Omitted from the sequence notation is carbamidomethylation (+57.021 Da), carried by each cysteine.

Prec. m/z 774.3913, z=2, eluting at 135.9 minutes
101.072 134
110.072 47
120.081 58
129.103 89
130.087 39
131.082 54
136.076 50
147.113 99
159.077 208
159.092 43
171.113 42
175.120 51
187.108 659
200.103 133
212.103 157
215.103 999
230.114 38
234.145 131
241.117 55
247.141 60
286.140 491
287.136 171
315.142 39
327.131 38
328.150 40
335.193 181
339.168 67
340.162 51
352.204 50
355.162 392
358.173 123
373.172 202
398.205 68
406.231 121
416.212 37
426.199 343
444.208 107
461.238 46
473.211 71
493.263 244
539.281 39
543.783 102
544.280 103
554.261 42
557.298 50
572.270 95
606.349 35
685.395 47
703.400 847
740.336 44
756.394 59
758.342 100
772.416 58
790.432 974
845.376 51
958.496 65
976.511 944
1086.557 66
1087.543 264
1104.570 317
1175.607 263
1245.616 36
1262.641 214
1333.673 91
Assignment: DVASAQWSPLSATSK - secure, 99%
Modifications: none | Chemical formula: C67H106N18O24 | Theoretical neutral mass: 1546.7627 Da | Precursor error: +3.4 ppm | Share of listed intensity explained: 92% | Backbone bonds with an ion: 13 of 14 | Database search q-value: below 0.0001 | Source protein: Titin (TTN, Q8WZ42) | Species: Homo sapiens | Measured neutral mass: 1546.768 Da | Stretches of unproven order: D1-V2
Peak assignments: 101.07: immonium Q, 129.10: y1-H2O, 130.09: y1-NH3, 131.08: internal AS-CO, 147.11: y1, 159.08: internal AS, 159.09: immonium W, 171.11: internal VA, 187.11: a2, 200.10: internal AQ, 212.10: internal ASA-H2O, 215.10: b2, 230.11: internal ASA, 234.15: y2, 286.14: b3, 287.14: internal SAQ, 335.19: y3, 352.20: y7(2+), 355.16: b4-H2O, 358.17: internal ASAQ, 373.17: b4, 406.23: y4, 416.21: a5, 426.20: b5-H2O, 444.21: b5, 493.26: y5, 543.78: y10-H2O(2+), 544.28: y10-NH3(2+), 554.26: b6-H2O, 557.30: internal PLSATS, 572.27: b6, 606.35: y6, 685.40: y7-H2O, 703.40: y7, 740.34: b7-H2O, 758.34: b7, 772.42: y8-H2O, 790.43: y8, 845.38: b8, 958.50: y9-H2O, 976.51: y9, 1086.56: y10-H2O, 1087.54: y10-NH3, 1104.57: y10, 1175.61: y11, 1245.62: y12-NH3, 1262.64: y12, 1333.67: y13

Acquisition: Source species: Homo sapiens. Experimental condition: run type: pooled QC; method: Q Exactive HF-X, label-free data-dependent acquisition, unfractionated. The proteins were cleaved with trypsin. Note that fragmentation was by HCD.